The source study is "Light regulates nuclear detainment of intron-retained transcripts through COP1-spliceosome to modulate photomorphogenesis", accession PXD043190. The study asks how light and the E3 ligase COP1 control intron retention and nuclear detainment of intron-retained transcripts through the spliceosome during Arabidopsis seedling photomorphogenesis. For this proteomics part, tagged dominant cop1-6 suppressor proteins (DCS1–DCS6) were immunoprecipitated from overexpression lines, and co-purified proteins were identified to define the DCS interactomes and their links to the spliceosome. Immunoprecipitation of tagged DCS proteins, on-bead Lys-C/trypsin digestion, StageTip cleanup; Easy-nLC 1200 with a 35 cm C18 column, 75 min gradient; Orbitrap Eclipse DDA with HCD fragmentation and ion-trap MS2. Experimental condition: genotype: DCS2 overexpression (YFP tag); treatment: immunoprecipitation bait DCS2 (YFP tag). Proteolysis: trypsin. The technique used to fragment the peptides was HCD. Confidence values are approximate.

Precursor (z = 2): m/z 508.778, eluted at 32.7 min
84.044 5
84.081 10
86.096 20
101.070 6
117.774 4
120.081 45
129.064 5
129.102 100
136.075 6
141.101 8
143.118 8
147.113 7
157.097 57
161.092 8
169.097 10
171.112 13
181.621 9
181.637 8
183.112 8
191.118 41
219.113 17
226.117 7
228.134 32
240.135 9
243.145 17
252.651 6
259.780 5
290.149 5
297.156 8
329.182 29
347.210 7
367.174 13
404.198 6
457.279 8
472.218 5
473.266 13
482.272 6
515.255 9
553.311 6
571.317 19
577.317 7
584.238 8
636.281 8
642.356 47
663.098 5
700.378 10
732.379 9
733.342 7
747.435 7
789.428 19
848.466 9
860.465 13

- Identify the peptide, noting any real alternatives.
  GVAFANKPAAA
ID confidence: 99%
Alternative assignments: none

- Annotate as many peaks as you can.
  - 84.081: K-NH3 immonium
- 120.081: F immonium
- 129.102: a2+
- 141.101: PA-CO internal
- 143.118: VA-CO internal
- 157.097: b2+
- 161.092: y2+
- 169.097: PA internal
- 171.112: VA internal
- 191.118: AF-CO internal
- 219.113: AF internal
- 228.134: b3+
- 240.135: PAA internal
- 243.145: NK internal
- 290.149: AFA internal
- 329.182: y4+
- 457.279: y5+
- 571.317: y6+
- 642.356: y7+
- 789.428: y8+
- 860.465: y9+

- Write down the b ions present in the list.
  b2 and b3.